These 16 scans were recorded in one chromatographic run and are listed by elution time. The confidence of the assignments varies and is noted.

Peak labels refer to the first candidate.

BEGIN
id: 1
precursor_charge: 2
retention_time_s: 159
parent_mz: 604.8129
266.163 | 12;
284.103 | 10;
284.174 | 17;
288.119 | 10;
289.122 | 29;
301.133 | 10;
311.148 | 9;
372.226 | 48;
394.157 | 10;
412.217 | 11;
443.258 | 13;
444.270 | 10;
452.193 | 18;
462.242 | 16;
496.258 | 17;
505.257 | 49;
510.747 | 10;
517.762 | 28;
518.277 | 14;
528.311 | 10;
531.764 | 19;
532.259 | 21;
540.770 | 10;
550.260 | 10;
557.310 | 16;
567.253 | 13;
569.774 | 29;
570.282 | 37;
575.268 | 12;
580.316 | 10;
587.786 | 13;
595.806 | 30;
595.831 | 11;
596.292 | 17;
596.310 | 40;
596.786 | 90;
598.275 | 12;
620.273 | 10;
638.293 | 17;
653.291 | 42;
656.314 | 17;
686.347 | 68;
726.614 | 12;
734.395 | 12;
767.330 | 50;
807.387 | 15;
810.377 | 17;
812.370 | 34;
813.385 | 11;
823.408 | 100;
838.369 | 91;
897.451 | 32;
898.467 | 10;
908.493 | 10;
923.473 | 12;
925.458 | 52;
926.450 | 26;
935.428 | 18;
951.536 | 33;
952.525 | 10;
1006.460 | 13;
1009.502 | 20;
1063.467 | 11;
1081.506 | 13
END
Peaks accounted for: y2 = 284.17 | y7 = 908.49 | b2 = 301.13 | b6 = 812.37 | b7 = 925.46 | b8²⁺ = 531.76 | y2-H2O = 266.16 | y6-H2O = 734.40 | precursor-H2O²⁺ = 595.81 | precursor-NH3²⁺ = 596.29 | precursor-H2O²⁺ isotope = 596.31
Likeliest peptide: YHRPEEIHK (possible)

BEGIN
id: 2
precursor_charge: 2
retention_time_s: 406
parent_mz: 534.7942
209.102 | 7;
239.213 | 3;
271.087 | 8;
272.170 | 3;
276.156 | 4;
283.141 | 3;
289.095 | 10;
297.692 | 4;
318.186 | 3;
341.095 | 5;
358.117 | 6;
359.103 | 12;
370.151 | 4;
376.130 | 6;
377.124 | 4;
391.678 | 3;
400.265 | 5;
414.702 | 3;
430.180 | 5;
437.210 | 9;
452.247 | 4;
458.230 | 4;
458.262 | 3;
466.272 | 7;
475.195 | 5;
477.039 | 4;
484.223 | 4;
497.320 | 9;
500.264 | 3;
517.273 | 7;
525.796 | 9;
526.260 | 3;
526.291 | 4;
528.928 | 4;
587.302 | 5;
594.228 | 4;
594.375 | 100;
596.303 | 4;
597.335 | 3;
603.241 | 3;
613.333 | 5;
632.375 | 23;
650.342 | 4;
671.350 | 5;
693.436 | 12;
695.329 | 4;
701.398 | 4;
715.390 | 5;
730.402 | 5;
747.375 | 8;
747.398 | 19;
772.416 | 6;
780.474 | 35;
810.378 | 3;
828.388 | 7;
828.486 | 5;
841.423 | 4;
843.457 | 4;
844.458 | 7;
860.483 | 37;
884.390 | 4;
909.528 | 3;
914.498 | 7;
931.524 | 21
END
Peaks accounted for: y5 = 632.38 | y6 = 747.40 | y7 = 860.48 | y8 = 931.52 | y8²⁺ = 466.27 | b2 = 209.10 | b4 = 437.21 | y7-NH3 = 843.46 | y8-NH3 = 914.50 | precursor-H2O²⁺ = 525.80 | int. KDIT = 458.26
Likeliest peptide: HALDKDITR (possible)

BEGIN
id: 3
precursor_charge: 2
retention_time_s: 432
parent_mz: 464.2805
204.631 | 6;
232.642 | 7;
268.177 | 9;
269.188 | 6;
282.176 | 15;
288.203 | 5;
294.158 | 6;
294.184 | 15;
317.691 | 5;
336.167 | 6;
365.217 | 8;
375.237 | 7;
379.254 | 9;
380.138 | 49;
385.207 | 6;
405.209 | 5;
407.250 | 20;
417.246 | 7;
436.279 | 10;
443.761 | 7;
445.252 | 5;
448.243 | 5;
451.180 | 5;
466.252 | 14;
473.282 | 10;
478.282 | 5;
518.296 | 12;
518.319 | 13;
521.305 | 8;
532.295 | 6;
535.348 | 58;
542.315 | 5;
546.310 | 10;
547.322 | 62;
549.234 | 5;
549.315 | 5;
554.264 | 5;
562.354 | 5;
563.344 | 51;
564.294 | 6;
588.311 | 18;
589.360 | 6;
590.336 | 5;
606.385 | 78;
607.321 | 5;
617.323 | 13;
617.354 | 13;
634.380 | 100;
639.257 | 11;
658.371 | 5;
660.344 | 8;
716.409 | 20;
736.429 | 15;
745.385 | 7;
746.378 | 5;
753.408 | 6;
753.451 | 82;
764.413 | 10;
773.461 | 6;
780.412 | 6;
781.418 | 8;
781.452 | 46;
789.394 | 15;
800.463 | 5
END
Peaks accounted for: y2 = 294.18 | y3 = 365.22 | y5 = 521.31 | y6 = 658.37 | b3 = 407.25 | b4²⁺ = 232.64 | b5 = 563.34 | b5²⁺ = 282.18 | b6 = 634.38 | b6²⁺ = 317.69 | b7 = 781.45 | b5-NH3 = 546.31 | b6-NH3 = 617.35 | b7-NH3 = 764.41 | a3 = 379.25 | a5 = 535.35 | a6 = 606.39 | a7 = 753.45 | int. HGV = 294.16
Likeliest peptide: RLHGVAFK (likely)

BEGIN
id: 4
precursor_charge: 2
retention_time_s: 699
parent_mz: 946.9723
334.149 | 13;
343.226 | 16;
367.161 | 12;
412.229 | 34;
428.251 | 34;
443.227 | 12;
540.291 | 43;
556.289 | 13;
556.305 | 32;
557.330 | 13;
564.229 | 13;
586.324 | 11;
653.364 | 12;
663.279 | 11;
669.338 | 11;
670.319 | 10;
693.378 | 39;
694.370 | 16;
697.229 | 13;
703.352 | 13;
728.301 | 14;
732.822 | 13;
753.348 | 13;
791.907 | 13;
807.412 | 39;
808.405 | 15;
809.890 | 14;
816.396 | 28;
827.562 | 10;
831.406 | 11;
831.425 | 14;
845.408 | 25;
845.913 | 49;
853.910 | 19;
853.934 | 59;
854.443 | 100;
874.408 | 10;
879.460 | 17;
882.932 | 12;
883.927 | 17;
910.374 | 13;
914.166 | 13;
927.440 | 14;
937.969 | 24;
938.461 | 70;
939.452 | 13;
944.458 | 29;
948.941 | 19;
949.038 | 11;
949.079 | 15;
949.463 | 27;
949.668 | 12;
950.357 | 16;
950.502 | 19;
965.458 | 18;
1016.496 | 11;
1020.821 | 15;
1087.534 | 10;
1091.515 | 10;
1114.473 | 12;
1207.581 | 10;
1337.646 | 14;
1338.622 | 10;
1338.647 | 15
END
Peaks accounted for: y4 = 412.23 | y5 = 540.29 | y6 = 669.34 | y7 = 816.40 | y8 = 944.46 | y12 = 1337.65 | y15²⁺ = 853.93 | b4 = 428.25 | b5 = 556.31 | b6 = 693.38 | b7 = 807.41 | b14²⁺ = 809.89 | b15²⁺ = 845.41 | y8-NH3 = 927.44 | b11-NH3 = 1207.58 | precursor-H2O²⁺ = 937.97 | precursor-NH3²⁺ = 938.46 | b15²⁺ isotope = 845.91 | y15²⁺ isotope = 854.44 | y12 isotope = 1338.65
Likeliest peptide: ADKLQHNAAQFEQHAGK (confident)

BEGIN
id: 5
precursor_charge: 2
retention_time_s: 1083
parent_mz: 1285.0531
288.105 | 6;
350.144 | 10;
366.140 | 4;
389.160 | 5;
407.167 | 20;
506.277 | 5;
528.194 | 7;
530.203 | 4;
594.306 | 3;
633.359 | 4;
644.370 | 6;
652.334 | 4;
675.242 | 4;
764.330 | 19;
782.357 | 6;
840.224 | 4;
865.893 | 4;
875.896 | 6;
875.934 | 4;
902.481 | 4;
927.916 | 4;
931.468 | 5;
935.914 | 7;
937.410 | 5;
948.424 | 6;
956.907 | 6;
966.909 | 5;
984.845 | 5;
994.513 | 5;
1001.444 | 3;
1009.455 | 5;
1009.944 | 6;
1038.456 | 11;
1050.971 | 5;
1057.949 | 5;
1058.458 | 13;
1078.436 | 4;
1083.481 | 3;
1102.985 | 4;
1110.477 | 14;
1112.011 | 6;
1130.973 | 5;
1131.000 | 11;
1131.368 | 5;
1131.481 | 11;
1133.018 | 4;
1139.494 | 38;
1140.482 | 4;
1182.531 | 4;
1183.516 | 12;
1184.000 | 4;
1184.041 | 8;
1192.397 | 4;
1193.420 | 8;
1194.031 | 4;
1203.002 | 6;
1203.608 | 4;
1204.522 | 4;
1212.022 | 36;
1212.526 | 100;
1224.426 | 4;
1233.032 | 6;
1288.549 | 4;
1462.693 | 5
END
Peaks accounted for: no assignments
Likeliest peptide: unidentified

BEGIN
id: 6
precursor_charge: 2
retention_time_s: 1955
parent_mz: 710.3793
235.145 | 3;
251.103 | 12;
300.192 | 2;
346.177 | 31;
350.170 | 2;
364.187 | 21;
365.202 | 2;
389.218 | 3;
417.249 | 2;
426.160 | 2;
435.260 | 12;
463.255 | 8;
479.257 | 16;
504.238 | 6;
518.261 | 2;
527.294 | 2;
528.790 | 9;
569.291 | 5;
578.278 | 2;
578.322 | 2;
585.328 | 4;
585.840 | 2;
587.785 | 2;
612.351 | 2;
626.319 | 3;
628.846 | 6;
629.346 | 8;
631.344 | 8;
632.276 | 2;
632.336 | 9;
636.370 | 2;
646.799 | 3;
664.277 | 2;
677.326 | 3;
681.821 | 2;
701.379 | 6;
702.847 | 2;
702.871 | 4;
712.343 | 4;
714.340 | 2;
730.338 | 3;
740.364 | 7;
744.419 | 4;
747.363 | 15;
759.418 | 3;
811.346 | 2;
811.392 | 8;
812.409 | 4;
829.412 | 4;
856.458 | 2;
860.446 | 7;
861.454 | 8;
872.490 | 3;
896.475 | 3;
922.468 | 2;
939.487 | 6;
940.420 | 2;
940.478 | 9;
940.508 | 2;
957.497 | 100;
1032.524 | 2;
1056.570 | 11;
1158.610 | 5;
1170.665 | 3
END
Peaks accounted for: y4 = 389.22 | y5 = 504.24 | y6 = 632.34 | y7 = 747.36 | y8 = 860.45 | y9 = 957.50 | y9²⁺ = 479.26 | y10 = 1056.57 | y10²⁺ = 528.79 | y11²⁺ = 585.33 | y12²⁺ = 628.85 | b2 = 251.10 | b3 = 364.19 | b4 = 463.26 | y7-NH3 = 730.34 | y9-H2O = 939.49 | y9-NH3 = 940.48 | b3-H2O = 346.18 | a4 = 435.26 | precursor-H2O²⁺ = 701.38 | int. SIV = 300.19 | int. PIDKD = 569.29 | int. PIDKDG = 626.32 | y12²⁺ isotope = 629.35
Likeliest peptide: YSIVPIDKDGNAK (confident)

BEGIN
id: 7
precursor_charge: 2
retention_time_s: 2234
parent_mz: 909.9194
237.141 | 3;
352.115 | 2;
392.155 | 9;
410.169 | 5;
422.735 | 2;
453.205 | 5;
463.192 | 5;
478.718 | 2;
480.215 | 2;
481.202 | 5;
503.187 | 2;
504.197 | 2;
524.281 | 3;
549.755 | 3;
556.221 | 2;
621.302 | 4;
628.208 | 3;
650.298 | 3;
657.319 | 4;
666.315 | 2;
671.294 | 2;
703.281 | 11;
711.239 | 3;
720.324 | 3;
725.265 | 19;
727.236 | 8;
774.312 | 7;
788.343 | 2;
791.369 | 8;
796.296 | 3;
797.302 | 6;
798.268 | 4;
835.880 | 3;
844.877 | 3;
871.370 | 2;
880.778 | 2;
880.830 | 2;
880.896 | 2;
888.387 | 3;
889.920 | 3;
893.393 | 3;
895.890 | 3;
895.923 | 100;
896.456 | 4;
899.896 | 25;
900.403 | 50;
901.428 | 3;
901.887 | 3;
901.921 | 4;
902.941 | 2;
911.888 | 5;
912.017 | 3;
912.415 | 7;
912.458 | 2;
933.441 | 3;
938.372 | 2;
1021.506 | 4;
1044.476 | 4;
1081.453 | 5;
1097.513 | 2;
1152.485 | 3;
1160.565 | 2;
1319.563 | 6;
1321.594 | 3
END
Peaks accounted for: no assignments
Likeliest peptide: unidentified

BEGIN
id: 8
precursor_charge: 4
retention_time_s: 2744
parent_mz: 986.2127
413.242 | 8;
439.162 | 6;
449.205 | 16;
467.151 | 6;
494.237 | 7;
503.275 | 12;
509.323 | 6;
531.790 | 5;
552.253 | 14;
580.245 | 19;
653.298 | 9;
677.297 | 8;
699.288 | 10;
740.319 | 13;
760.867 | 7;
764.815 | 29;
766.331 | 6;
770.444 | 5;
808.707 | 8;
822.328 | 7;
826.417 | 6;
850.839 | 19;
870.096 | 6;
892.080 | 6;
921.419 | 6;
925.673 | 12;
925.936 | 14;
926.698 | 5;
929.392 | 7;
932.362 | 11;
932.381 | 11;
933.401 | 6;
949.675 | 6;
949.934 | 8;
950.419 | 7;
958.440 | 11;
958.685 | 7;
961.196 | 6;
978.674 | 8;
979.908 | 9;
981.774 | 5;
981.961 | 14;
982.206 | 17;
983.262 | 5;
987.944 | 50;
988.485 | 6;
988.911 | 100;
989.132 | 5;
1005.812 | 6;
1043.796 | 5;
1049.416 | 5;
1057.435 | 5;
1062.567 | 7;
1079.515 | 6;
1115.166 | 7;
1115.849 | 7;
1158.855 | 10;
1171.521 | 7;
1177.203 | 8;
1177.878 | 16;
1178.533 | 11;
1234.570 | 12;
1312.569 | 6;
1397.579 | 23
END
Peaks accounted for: no assignments
Likeliest peptide: unidentified

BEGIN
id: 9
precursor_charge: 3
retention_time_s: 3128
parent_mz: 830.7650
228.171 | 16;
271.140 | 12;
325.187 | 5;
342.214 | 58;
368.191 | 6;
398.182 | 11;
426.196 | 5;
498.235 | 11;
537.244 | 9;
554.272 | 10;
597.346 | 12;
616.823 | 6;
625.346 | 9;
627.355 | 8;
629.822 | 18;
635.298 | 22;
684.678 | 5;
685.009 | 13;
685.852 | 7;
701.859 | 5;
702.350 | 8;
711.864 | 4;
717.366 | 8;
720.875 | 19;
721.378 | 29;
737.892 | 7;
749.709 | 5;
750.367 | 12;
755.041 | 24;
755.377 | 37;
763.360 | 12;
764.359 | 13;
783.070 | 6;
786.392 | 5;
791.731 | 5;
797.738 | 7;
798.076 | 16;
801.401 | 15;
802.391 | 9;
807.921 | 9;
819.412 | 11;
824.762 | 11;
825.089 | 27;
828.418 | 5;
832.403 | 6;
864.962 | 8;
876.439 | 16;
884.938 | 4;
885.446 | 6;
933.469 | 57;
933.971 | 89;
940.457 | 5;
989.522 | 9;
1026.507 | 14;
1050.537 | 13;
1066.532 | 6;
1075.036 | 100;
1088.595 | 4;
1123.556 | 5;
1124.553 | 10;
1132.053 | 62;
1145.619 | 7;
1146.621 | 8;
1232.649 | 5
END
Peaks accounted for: y4 = 498.24 | y5 = 635.30 | y6 = 763.36 | y7 = 876.44 | y8 = 989.52 | y9 = 1088.60 | y10 = 1145.62 | y11 = 1232.65 | y11²⁺ = 616.82 | y13²⁺ = 720.88 | y16²⁺ = 884.94 | y17²⁺ = 933.47 | y18²⁺ = 1026.51 | y19²⁺ = 1075.04 | y20²⁺ = 1132.05 | y20³⁺ = 755.04 | y21³⁺ = 797.74 | b2 = 228.17 | b3 = 342.21 | b5 = 625.35 | b9 = 1050.54 | b11²⁺ = 629.82 | b13²⁺ = 701.86 | b15²⁺ = 807.92 | y13-H2O²⁺ = 711.86 | y19-NH3²⁺ = 1066.53 | y20-NH3²⁺ = 1123.56 | b3-NH3 = 325.19 | b7-NH3 = 819.41 | precursor-H2O³⁺ = 824.76 | precursor-NH3³⁺ = 825.09 | int. NPW = 398.18 | int. PNVD = 426.20 | y13²⁺ isotope = 721.38 | y20³⁺ isotope = 755.38 | y21³⁺ isotope = 798.08 | y16²⁺ isotope = 885.45 | y17²⁺ isotope = 933.97 | y10 isotope = 1146.62
Likeliest peptide: VKNPWPNVDAHSGVLLQHYGMK (confident)

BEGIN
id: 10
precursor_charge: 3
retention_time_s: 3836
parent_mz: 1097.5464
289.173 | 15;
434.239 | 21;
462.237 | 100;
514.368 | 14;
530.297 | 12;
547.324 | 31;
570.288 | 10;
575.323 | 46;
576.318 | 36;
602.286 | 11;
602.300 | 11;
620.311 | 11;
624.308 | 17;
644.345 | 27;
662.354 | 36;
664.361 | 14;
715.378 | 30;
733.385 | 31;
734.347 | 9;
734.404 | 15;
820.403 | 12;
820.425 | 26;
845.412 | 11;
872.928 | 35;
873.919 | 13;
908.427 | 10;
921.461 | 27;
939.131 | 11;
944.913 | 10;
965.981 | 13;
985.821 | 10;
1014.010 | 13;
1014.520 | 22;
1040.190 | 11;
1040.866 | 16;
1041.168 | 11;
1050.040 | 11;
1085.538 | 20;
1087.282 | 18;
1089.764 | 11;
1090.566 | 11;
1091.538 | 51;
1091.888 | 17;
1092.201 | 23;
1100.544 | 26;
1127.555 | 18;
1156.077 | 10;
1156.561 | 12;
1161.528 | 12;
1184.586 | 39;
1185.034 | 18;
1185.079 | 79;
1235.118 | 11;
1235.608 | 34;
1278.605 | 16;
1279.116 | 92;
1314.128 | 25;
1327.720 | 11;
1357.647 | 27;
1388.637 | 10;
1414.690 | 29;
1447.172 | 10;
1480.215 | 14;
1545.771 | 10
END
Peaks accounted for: y14²⁺ = 845.41 | y15²⁺ = 873.92 | y17²⁺ = 965.98 | b4 = 462.24 | b5 = 575.32 | b6 = 662.35 | b7 = 733.39 | b8 = 820.43 | b6-H2O = 644.35 | b7-H2O = 715.38 | a4 = 434.24 | a5 = 547.32 | precursor-H2O³⁺ = 1091.54
Likeliest peptide: LGYQISASTGGGGNPAIGDNM[+15.9949]STHTSHYILVR (probable)

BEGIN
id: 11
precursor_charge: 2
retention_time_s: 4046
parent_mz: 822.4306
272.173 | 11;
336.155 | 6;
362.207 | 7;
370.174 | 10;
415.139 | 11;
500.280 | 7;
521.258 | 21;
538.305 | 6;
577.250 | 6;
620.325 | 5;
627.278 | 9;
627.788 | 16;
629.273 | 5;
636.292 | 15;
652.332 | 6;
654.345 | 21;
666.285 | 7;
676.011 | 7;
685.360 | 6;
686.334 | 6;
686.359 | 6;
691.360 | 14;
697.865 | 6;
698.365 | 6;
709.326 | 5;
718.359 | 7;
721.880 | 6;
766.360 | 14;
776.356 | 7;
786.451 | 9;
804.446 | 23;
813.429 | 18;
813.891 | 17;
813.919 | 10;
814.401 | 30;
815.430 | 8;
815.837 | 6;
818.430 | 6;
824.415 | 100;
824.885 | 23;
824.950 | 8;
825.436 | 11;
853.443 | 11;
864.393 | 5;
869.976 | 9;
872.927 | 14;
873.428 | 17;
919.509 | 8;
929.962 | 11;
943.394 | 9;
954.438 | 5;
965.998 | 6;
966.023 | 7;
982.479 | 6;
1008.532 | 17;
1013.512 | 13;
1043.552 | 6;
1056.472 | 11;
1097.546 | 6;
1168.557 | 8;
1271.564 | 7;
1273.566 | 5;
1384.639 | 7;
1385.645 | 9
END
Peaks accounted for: no assignments
Likeliest peptide: no confident match
Part of the spectrum fits: IFTDC[+57.0215]GFLAVSSEAK [z=2] - b3 = 362.21 | y5 = 521.26 | y6 = 620.33 | y7 = 691.36 | y8 = 804.45 | b8 = 954.44 | y10 = 1008.53 | y13 = 1384.64

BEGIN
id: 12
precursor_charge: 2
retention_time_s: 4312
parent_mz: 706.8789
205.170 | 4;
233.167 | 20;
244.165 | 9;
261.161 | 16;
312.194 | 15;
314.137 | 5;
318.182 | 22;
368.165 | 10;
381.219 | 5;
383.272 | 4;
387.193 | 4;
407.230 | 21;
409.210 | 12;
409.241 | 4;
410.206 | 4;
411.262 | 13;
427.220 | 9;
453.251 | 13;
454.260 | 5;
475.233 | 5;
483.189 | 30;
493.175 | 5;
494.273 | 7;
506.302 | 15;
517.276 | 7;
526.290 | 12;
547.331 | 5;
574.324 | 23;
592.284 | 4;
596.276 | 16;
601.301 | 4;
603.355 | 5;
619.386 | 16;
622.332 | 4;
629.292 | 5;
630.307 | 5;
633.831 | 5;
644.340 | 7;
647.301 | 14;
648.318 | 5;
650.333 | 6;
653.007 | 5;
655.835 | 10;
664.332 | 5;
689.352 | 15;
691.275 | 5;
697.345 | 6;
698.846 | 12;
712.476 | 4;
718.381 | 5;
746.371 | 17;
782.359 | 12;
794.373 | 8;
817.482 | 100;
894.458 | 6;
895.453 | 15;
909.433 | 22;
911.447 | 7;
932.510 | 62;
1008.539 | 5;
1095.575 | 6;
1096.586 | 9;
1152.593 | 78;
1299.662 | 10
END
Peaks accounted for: y2 = 244.17 | y3 = 407.23 | y4 = 506.30 | y8 = 932.51 | y9 = 1095.58 | y10 = 1152.59 | y11 = 1299.66 | y11²⁺ = 650.33 | b2 = 261.16 | b3 = 318.18 | b5-H2O = 592.28 | a2 = 233.17 | int. EPTV = 427.22
Likeliest peptide: LFGYEPTVVYPK (probable)

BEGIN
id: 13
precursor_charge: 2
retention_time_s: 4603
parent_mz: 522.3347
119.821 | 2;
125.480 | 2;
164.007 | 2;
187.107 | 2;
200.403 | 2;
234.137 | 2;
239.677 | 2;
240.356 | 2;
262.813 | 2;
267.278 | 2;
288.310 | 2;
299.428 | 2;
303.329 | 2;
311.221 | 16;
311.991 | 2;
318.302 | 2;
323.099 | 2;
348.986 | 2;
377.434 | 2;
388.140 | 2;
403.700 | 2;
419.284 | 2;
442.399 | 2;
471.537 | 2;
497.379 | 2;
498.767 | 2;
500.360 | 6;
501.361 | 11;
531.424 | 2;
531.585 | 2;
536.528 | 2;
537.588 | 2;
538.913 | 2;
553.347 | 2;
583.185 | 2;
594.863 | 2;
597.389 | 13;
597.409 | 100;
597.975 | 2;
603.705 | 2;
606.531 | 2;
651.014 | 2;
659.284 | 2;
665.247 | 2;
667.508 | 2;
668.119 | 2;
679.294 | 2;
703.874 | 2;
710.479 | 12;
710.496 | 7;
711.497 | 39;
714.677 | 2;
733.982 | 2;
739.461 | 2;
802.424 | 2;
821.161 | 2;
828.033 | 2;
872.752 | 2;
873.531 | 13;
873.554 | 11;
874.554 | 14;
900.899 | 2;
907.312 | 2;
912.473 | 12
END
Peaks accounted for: y4 = 500.36 | y5 = 597.41 | y6 = 710.50 | y7 = 873.55
Likeliest peptide: GIYLPLVLR (possible)

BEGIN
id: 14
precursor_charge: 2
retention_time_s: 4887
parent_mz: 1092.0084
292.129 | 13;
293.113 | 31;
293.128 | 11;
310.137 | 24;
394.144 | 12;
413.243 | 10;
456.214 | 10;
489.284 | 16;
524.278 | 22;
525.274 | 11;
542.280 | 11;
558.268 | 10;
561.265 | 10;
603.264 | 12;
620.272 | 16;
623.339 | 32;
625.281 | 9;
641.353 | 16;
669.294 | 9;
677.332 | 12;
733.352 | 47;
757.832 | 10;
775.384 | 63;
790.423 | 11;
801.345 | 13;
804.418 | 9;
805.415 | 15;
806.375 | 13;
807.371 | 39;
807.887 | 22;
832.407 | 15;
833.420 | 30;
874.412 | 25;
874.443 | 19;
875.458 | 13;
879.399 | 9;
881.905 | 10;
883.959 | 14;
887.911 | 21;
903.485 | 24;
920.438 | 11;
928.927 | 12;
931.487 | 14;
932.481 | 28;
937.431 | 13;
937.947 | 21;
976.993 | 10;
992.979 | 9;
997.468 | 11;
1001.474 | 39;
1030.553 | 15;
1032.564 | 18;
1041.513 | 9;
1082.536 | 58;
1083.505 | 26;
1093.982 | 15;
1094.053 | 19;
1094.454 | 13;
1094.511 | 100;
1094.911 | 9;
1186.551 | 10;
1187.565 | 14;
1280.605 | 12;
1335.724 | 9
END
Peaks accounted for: no assignments
Likeliest peptide: none found

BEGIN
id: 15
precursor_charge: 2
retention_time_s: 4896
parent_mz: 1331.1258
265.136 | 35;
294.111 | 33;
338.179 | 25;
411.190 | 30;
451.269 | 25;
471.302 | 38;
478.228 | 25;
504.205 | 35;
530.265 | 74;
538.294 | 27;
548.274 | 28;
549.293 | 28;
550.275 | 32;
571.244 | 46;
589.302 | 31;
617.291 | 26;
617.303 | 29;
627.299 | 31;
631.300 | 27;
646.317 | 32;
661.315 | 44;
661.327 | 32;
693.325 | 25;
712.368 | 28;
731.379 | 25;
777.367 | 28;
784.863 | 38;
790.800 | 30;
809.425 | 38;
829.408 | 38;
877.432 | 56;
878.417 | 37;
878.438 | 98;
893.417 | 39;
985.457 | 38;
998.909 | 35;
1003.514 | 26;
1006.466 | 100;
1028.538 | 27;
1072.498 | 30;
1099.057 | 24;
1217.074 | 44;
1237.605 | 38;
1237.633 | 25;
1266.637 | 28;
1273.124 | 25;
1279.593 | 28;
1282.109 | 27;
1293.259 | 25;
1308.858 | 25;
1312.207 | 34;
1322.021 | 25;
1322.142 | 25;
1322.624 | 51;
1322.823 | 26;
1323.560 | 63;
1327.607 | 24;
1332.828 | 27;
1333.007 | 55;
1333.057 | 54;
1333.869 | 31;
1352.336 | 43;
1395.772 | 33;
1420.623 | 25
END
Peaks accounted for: no assignments
Likeliest peptide: not identified

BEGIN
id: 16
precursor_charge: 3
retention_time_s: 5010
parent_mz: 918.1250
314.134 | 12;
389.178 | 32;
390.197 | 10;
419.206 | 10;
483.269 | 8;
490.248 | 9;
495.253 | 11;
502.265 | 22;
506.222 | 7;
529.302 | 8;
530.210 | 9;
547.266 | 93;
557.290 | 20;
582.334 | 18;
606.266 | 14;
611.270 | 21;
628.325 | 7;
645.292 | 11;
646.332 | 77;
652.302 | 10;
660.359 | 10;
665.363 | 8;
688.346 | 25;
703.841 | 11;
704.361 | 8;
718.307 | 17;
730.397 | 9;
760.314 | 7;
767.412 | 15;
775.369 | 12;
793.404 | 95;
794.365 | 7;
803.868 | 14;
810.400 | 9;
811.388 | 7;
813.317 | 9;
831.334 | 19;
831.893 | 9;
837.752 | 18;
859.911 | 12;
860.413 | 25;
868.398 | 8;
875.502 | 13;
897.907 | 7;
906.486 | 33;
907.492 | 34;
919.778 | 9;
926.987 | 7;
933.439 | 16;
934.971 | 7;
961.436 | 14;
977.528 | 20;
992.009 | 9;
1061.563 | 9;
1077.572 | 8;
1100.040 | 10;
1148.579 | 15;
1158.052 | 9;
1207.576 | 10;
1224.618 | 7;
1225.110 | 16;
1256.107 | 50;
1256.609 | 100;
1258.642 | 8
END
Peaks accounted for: y3 = 419.21 | y4 = 490.25 | y5 = 547.27 | y6 = 646.33 | y7 = 793.40 | y8 = 906.49 | y9 = 977.53 | y14²⁺ = 767.41 | y17²⁺ = 926.99 | y22²⁺ = 1207.58 | y23²⁺ = 1256.11 | y5-CH4SO = 483.27 | y6-CH4SO = 582.33 | int. PTD = 314.13 | int. PTDSE = 530.21 | y8 isotope = 907.49 | y23²⁺ isotope = 1256.61
Likeliest peptide: GAIPTDSEETAFKDVDVALFVGAM[+15.9949]PR (probable)

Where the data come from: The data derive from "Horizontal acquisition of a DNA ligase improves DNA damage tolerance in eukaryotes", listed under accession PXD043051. Derived from Adineta vaga. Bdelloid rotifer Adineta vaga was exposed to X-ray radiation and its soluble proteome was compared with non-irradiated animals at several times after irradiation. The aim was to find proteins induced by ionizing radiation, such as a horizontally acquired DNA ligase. The sample: material: whole animal soluble protein extract. The digesting enzyme was trypsin. The peptides were measured on timsTOF Pro.